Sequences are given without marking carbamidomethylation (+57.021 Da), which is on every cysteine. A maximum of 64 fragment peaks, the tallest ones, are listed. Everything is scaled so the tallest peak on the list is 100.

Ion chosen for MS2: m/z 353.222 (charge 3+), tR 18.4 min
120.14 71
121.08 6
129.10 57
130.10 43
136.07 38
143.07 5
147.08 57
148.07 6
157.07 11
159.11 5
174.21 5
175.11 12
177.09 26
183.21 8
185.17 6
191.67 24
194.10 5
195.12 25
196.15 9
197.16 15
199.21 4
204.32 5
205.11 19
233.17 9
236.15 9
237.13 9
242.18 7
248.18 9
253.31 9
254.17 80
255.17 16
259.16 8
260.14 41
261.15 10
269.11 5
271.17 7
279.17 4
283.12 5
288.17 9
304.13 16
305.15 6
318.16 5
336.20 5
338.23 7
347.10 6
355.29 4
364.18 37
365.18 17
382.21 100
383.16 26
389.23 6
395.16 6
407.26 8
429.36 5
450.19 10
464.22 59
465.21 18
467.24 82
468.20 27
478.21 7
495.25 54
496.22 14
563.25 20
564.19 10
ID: RPQIVGFLK (99%)
Modified residues: none; Intensity explained: 56%; Bonds covered: 7 of 8; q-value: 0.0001; Source protein: Ribosomal RNA-processing protein 42 (Rrp42, Q29QQ9); Location: 288-296; Species: Drosophila melanogaster; Measured neutral mass: 1056.644 Da; Residues the ladder does not order: R1-P2
Peaks accounted for:
ion	m/z
b3	382.21
b2	254.17
F immonium	120.14
y4	464.22
y1	147.08
a1 or y1-H2O	129.10
b4	495.25
y2	260.14
b3-H2O	364.18
b3 13C	383.16
b3++	191.67
y5	563.25
y4 13C	465.21
b4 13C	496.22
y5 13C	564.19
b4++	248.18
b2-NH3	237.13
y3	407.26
y2-H2O	242.18
y3-H2O	389.23

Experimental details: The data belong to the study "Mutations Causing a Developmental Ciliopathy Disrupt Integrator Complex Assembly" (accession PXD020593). Species listed for the study: Drosophila melanogaster and Homo sapiens. Sample details: strain: S2. The sample was digested using trypsin. Acquisition instrument: Orbitrap Fusion. Fragments were measured at unit resolution, so match them within 0.5 m/z.